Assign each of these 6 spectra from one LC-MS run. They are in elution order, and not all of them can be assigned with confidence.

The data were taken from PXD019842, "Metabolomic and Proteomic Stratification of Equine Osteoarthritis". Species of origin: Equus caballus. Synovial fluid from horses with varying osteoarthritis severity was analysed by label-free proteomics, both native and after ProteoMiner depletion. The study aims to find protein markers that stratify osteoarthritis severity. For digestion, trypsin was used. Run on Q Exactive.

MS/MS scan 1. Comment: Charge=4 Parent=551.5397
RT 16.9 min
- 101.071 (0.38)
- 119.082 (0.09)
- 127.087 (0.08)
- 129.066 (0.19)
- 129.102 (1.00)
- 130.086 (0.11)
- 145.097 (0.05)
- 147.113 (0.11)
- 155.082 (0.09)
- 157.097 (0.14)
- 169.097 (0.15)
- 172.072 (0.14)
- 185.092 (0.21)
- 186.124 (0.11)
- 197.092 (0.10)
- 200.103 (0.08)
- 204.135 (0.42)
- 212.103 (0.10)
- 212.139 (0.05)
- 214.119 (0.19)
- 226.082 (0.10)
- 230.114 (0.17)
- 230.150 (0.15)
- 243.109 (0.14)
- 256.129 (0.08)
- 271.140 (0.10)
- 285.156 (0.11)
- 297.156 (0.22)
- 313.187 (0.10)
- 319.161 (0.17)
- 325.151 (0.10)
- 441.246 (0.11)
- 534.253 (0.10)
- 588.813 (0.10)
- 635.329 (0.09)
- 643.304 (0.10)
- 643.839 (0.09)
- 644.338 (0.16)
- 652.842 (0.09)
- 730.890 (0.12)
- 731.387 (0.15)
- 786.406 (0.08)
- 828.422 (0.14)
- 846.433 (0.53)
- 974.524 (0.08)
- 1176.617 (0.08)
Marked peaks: 147.113 y_1 +K; 204.135 y_2 +G; 319.161 y_3 +N(+0.98); 534.253 y_5 +QS; 846.433 y_8 +PSK; 974.524 y_9 +K; 1176.617 y_11 +TT; 588.813 y_11++; 652.842 y_12++ +Q; 730.890 y_14++ +GV; 214.119 b_2 +VN; 271.140 b_3 +G; 129.102 y_1-H2O; 130.086 y_1-NH3; 644.338 y_6-H2O; 828.422 y_8-H2O; 643.839 y_12-H2O++; 786.406 y_15-NH3++; 197.092 b_2-NH3; 325.151 b_4-NH3; 186.124 a_2; 129.066 internal GA; 157.097 internal GV; 172.072 internal NG; 185.092 internal PS; 200.103 internal GAA; 212.103 internal TQ-H2O; 212.139 internal TK-H2O; 230.114 internal TQ; 230.150 internal TK; 243.109 internal NGA; 285.156 internal QGV; 313.187 internal KPS; 441.246 internal PSKQ; 643.304 internal PSKQSN(+0.98); 101.071 Imm-Q; 731.387 y_14++ iso1
Proposed sequence: VNGAATTQGVQTTKPSKQSN(+0.98)GK
Match probability: 99%
Other candidates: nothing close
Formula: C90H155N29O35 | Cleavages seen: 11 of 21 | Stretches of unproven order: V1-N2, A4-Q8, G9-V10, P15-K17, Q18-S19

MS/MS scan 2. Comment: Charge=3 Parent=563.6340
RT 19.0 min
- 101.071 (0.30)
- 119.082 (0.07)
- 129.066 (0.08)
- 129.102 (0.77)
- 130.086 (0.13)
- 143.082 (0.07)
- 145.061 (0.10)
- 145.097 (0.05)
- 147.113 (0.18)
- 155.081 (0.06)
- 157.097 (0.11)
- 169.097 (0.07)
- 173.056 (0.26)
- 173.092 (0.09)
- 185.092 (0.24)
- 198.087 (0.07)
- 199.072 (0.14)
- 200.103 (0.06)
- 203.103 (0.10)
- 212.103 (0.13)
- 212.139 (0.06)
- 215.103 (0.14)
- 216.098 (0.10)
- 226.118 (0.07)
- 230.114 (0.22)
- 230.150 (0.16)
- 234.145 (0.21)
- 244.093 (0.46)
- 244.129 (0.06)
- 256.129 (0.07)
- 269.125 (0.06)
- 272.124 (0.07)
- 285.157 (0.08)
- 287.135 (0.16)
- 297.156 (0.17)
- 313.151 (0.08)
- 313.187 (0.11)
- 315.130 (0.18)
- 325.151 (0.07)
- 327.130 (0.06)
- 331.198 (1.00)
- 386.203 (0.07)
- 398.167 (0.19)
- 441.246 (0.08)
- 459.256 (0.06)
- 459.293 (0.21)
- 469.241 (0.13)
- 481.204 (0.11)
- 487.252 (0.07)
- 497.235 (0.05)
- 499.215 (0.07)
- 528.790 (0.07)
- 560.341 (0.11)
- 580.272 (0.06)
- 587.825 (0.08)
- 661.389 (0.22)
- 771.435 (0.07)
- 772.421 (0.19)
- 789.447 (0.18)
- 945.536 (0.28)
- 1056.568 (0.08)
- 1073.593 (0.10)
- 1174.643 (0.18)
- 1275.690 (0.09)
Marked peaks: 147.113 y_1 +K; 234.145 y_2 +S; 331.198 y_3 +P; 459.293 y_4 +K; 230.150 y_4++; 560.341 y_5 +T; 661.389 y_6 +T; 789.447 y_7 +Q; 945.536 y_9 +GV; 1073.593 y_10 +Q; 1174.643 y_11 +T; 587.825 y_11++; 1275.690 y_12 +T; 215.103 b_2 +VN(+0.98); 272.124 b_3 +G; 129.102 y_1-H2O; 130.086 y_1-NH3; 313.187 y_3-H2O; 157.097 y_3-H2O++; 771.435 y_7-H2O; 772.421 y_7-NH3; 1056.568 y_10-NH3; 528.790 y_10-NH3++; 325.151 b_4-H2O; 497.235 b_6-H2O; 244.129 a_3; 129.066 internal GA; 143.082 internal AA; 145.061 internal N(+0.98)G-CO; 145.097 internal AT-CO; 155.081 internal AT-H2O; 173.056 internal N(+0.98)G; 173.092 internal AT; 185.092 internal PS; 200.103 internal GAA; 203.103 internal TT; 212.103 internal TQ-H2O; 230.114 internal TQ; 244.093 internal N(+0.98)GA; 269.125 internal TQG-H2O; 285.157 internal QGV; 287.135 internal TQG; 315.130 internal N(+0.98)GAA; 386.203 internal TQGV; 459.256 internal QTTK; 101.071 Imm-Q
Proposed sequence: VN(+0.98)GAATTQGVQTTKPSK
Match probability: 98%
Other candidates: nothing close
Formula: C70H121N21O27 | Cleavages seen: 13 of 16 | Stretches of unproven order: V1-N2, G9-V10

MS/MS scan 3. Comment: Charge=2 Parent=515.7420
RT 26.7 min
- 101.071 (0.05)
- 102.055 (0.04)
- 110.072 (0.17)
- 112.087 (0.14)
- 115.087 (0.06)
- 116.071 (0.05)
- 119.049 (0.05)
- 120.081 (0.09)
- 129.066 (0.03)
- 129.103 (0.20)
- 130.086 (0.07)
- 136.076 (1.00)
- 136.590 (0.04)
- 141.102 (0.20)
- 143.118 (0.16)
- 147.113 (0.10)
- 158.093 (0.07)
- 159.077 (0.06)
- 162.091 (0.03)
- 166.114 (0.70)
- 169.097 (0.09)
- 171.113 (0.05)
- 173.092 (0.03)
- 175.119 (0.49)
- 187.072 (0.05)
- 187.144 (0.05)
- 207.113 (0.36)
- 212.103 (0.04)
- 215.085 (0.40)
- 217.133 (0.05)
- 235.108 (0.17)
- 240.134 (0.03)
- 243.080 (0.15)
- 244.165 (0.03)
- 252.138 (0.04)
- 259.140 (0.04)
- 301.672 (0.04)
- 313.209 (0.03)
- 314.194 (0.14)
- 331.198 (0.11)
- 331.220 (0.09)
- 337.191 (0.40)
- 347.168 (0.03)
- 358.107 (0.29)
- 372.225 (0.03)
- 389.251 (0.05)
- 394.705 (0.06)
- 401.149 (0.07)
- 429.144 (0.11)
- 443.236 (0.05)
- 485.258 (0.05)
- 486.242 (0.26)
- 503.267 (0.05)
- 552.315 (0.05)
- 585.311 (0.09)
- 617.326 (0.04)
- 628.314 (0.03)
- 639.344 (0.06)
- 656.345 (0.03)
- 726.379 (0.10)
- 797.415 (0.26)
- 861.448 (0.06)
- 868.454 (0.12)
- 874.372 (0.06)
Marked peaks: 175.119 y_1 +R; 331.220 y_2 +R; 503.267 y_4 +GD; 252.138 y_4++; 301.672 y_5++ +V; 337.191 y_6++ +A; 394.705 y_7++ +D; 243.080 b_2 +C(+39.99)V; 358.107 b_3 +D; 429.144 b_4 +A; 158.093 y_1-NH3; 313.209 y_2-H2O; 314.194 y_2-NH3; 485.258 y_4-H2O; 486.242 y_4-NH3; 585.311 y_5-NH3; 656.345 y_6-NH3; 215.085 a_2; 401.149 a_4; 112.087 Imm-R-NH3
Proposed sequence: C(+39.99)VDAVGDRR
Match probability: 75%
Other candidates: nothing close

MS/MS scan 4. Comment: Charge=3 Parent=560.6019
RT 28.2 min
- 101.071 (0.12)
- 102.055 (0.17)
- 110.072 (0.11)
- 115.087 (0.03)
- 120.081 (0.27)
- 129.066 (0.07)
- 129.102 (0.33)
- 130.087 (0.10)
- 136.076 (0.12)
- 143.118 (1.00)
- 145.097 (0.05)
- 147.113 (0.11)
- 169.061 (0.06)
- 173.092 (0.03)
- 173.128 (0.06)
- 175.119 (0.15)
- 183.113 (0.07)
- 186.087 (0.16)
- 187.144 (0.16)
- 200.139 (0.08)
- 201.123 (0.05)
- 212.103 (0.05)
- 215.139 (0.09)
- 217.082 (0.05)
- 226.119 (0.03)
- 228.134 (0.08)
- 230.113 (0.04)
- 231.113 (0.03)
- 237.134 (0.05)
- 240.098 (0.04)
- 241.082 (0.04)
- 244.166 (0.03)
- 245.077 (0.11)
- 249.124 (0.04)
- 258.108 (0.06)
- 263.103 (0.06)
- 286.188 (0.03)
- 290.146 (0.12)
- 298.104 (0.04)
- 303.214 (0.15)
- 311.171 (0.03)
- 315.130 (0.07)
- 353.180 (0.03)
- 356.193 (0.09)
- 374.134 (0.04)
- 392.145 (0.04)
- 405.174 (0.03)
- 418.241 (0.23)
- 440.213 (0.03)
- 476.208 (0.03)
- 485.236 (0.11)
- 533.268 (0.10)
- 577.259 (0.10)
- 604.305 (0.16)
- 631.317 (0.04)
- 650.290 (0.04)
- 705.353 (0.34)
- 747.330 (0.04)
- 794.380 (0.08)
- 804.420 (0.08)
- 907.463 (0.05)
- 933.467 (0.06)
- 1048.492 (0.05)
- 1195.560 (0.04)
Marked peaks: 147.113 y_1 +K; 303.214 y_2 +R; 418.241 y_3 +D; 533.268 y_4 +D; 604.305 y_5 +A; 705.353 y_6 +T; 353.180 y_6++; 804.420 y_7 +V; 933.467 y_8 +E; 1048.492 y_9 +D; 1195.560 y_10 +F; 228.134 b_2 +(+57.02)-LG; 356.193 b_3 +Q; 485.236 b_4 +E; 747.330 b_6 +FD; 129.102 y_1-H2O; 130.087 y_1-NH3; 286.188 y_2-NH3; 143.118 a_1; 200.139 a_2; 145.097 internal TA-CO; 173.092 internal TA; 173.128 internal VT-CO; 183.113 internal VT-H2O; 186.087 internal GQ; 201.123 internal VT; 217.082 internal DE-CO; 230.113 internal QE-CO; 240.098 internal QE-H2O; 245.077 internal DE; 258.108 internal QE; 263.103 internal FD; 315.130 internal GQE; 374.134 internal EFD-H2O; 392.145 internal EFD; 405.174 internal QEF; 101.071 Imm-Q; 102.055 Imm-E; 120.081 Imm-F
Proposed sequence: (+57.02)-LGQEFDEVTADDRK
Match probability: 75%
Other candidates: nothing close

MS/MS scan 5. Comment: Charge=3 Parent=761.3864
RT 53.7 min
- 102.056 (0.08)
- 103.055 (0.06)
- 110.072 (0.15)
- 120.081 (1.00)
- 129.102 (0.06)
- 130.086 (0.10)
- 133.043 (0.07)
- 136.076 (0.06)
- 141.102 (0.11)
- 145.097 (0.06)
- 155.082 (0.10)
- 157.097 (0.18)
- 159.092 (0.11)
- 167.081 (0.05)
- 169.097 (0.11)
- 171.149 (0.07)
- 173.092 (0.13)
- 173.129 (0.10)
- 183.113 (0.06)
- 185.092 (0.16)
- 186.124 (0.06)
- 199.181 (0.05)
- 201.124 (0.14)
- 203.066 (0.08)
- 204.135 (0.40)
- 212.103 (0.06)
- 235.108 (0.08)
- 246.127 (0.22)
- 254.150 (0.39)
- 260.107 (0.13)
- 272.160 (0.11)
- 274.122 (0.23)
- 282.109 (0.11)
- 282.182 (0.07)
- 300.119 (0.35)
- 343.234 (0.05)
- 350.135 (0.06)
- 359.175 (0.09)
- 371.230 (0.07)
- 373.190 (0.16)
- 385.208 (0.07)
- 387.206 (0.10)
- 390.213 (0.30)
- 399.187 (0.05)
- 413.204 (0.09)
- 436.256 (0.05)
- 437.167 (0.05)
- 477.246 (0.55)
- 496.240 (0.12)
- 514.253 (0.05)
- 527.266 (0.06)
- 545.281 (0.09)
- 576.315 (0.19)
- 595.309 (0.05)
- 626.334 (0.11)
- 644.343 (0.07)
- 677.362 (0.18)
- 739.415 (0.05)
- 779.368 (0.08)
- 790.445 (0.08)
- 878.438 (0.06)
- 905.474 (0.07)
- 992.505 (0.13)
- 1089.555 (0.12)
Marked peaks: no assignments
Proposed sequence: no reliable match

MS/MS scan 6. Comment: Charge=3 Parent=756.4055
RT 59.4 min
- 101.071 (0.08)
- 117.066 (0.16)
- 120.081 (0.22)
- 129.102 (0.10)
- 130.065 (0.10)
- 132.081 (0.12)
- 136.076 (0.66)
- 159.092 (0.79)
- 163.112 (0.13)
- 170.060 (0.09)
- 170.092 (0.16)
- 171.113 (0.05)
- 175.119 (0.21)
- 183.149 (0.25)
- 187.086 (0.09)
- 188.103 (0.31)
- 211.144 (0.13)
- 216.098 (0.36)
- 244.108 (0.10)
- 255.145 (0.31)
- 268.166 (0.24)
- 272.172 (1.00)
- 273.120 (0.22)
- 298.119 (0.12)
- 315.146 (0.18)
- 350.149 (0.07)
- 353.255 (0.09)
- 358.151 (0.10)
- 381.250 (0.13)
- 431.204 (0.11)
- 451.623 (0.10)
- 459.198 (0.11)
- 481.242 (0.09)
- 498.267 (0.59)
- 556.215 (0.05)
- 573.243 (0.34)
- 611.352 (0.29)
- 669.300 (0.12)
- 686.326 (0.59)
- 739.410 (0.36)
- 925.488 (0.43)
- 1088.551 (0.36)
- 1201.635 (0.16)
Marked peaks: 175.119 y_1 +R; 272.172 y_2 +P; 498.267 y_4 +PE; 611.352 y_5 +L; 739.410 y_6 +Q; 925.488 y_7 +W; 1088.551 y_8 +Y; 1201.635 y_9 +L; 216.098 b_2 +(+57.02)-SA; 273.120 b_3 +G; 459.198 b_4 +W; 573.243 b_5 +N; 686.326 b_6 +I; 255.145 y_2-NH3; 481.242 y_4-NH3; 556.215 b_5-NH3; 669.300 b_6-NH3; 117.066 a_1; 188.103 a_2; 431.204 a_4; 171.113 internal IG; 183.149 internal IP-CO; 211.144 internal IP; 244.108 internal GW; 268.166 internal PIG; 315.146 internal WQ; 350.149 internal YW; 358.151 internal GWN; 381.250 internal IPIG; 101.071 Imm-Q; 136.076 Imm-Y; 159.092 Imm-W
Proposed sequence: (+57.02)-SAGWNIPIGLLYWQLPEPR
Match probability: 70%
Other candidates: nothing close